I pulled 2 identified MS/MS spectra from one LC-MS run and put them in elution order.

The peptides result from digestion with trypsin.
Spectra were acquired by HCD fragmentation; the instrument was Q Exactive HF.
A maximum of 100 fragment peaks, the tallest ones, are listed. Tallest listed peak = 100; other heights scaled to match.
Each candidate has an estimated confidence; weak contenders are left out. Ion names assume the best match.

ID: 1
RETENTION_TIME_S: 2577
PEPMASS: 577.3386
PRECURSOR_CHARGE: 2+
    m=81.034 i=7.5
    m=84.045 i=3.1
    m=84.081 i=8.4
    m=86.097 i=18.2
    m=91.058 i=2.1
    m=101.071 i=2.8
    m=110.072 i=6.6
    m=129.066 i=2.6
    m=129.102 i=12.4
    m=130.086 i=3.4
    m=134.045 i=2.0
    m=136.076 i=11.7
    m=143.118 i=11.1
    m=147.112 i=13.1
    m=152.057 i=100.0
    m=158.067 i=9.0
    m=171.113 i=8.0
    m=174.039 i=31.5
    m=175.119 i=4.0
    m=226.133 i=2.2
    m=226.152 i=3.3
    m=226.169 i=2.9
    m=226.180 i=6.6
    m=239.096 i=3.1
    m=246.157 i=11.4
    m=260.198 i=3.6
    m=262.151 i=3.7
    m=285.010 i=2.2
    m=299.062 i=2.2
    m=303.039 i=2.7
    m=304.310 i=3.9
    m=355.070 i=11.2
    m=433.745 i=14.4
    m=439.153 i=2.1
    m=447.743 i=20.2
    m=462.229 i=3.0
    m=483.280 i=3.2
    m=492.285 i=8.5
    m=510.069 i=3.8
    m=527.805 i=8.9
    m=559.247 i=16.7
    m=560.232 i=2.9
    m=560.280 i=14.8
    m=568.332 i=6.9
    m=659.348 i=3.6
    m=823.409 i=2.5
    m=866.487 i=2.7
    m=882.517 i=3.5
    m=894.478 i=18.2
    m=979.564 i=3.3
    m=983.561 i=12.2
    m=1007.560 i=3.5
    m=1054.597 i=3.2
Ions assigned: 84.045 (imm E-18) | 84.081 (imm K-17) | 86.097 (imm L/I) | 110.072 (imm H) | 129.102 (y1-18) | 130.086 (y1-17) | 143.118 (a2) | 147.112 (y1) | 171.113 (b2) | 260.198 (y2) | 447.743 (b8(2+)) | 483.280 (y8-18(2+)) | 492.285 (y8(2+)) | 527.805 (y9(2+)) | 568.332 (precursor-18(2+)) | 866.487 (a8) | 882.517 (y7) | 894.478 (b8) | 979.564 (a9) | 983.561 (y8) | 1007.560 (b9) | 1054.597 (y9)
Candidate: VATSLREHIK - 99%
Mods: none | Theoretical neutral mass: 1152.6615 Da | Observed mass: 1152.663 Da | Order not fixed by the main ion series: S4-H8

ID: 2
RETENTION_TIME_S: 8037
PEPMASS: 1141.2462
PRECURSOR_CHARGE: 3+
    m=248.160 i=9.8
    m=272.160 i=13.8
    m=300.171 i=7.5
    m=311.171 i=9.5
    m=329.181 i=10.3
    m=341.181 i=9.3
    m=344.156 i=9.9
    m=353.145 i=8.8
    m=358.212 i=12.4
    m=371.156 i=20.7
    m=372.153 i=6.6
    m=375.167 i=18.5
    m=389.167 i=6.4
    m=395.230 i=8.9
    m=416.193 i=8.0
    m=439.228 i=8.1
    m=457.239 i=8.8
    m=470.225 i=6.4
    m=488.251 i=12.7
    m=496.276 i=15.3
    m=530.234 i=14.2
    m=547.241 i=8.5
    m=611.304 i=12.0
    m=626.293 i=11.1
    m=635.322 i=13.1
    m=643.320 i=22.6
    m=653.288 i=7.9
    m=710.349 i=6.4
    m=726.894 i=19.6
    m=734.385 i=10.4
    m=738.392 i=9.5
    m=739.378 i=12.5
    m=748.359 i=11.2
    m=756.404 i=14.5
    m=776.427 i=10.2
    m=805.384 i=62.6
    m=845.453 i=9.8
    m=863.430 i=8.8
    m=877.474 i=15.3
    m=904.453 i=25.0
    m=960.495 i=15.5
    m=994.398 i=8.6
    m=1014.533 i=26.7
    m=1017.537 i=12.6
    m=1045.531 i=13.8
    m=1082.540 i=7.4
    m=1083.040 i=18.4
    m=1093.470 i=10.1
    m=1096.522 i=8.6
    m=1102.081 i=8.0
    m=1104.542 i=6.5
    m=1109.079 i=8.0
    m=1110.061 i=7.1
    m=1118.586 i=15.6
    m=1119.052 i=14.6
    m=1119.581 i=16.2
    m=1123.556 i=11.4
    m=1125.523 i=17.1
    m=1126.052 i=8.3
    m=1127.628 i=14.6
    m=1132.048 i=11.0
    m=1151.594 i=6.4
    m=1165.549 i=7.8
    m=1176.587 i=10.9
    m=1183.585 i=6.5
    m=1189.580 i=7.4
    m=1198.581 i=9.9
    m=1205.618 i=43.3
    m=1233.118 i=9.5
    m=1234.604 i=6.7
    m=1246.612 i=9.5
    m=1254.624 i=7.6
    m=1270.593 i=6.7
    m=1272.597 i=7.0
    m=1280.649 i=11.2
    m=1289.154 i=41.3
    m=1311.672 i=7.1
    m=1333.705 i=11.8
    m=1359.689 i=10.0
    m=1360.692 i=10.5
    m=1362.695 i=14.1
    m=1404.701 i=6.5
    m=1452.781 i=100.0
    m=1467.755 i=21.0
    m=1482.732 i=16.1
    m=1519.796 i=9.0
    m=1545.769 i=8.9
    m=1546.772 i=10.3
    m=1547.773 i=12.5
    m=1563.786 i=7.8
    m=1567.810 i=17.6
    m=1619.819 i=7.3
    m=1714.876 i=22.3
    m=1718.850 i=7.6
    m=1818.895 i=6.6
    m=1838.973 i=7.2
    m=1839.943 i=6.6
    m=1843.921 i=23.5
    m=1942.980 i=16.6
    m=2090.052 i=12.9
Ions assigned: 272.160 (b3) | 311.171 (internal-TIN-18) | 329.181 (internal-TIN) | 341.181 (b4-18) | 358.212 (internal-PLF) | 375.167 (internal-PNY) | 470.225 (b5-18) | 488.251 (internal-PNYL) | 635.322 (internal-PNYLF) | 726.894 (y13(2+)) | 734.385 (internal-PNYLFV) | 776.427 (y7) | 877.474 (y8) | 1014.533 (y9) | 1045.531 (y18(2+)) | 1102.081 (y19(2+)) | 1127.628 (y10) | 1280.649 (y22-17(2+)) | 1289.154 (y22(2+)) | 1362.695 (y23(2+)) | 1452.781 (y13) | 1467.755 (y25(2+)) | 1567.810 (y14) | 1714.876 (y15) | 1843.921 (y16) | 1942.980 (y17) | 2090.052 (y18)
Candidate: TAVSEPLFPNYLFVEFDPEVIHTTTINATR - 99%
Mods: none | Theoretical neutral mass: 3420.7242 Da | Observed mass: 3420.717 Da | Order not fixed by the main ion series: T1-V3, S4-E5, P6-L7, P9-Y11, P18-V20, T24-R30